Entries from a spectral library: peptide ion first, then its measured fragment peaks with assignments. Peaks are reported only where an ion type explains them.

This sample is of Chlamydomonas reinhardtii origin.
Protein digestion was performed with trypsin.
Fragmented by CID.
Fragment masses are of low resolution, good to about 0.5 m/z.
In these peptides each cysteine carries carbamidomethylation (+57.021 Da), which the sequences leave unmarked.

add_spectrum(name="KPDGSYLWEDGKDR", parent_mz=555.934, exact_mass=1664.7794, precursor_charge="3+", mass=[475.32, 513.43, 590.33, 663.51, 719.31, 746.52, 761.36, 769.32], height=[52.19, 34.94, 50.03, 37.72, 45.40, 25.54, 43.40, 100.00], assignment=["y4", "y13³⁺", "y5", "y11²⁺", "y6", "b13²⁺", "b7", "y13²⁺"])
Match confidence: 0.99